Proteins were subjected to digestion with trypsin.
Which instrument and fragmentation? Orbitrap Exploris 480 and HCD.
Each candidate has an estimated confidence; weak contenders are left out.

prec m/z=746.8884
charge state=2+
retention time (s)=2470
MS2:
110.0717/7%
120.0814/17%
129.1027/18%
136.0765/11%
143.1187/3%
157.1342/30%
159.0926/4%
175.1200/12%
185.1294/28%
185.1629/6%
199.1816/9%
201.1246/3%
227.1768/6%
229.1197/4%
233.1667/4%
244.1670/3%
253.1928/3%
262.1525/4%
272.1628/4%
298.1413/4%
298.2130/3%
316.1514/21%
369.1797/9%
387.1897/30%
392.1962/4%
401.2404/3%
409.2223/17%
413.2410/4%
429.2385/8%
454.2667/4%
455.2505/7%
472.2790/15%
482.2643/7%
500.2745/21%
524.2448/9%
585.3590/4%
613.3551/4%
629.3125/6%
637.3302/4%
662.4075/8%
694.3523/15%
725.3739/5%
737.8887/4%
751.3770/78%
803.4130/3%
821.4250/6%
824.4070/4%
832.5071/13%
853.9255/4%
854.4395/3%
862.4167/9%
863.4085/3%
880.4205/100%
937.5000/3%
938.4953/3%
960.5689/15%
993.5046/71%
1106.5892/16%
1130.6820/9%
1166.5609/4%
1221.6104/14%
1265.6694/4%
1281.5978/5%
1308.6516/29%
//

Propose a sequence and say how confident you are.
ALSDLLEGGIDFSR
Conf.: secure, 99%

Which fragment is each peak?
120.0814 -> Imm-F; 157.1342 -> a2; 175.1200 -> y1; 185.1294 -> b2; 199.1816 -> internal LL-CO; 201.1246 -> internal LS; 227.1768 -> internal LL; 229.1197 -> internal DL; 244.1670 -> a3; 262.1525 -> y2; 272.1628 -> b3; 298.1413 -> internal LSD-H2O; 316.1514 -> internal LSD; 369.1797 -> b4-H2O; 387.1897 -> b4; 392.1962 -> y3-NH3; 409.2223 -> y3; 413.2410 -> internal LLEG; 429.2385 -> internal LSDL; 472.2790 -> a5; 482.2643 -> b5-H2O; 500.2745 -> b5; 524.2448 -> y4; 613.3551 -> b6; 637.3302 -> y5; 694.3523 -> y6; 737.8887 -> p-H2O++; 751.3770 -> y7; 862.4167 -> y8-H2O; 880.4205 -> y8; 993.5046 -> y9; 1106.5892 -> y10; 1221.6104 -> y11; 1308.6516 -> y12

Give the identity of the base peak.
The identity of the m/z 880.4205 peak is y8: the last 8 residues (EGGIDFSR), charge 1+.

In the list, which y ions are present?
y1, y2, y3, y4, y5, y6, y7, y8, y9, y10, y11 and y12.

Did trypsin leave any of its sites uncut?
Zero.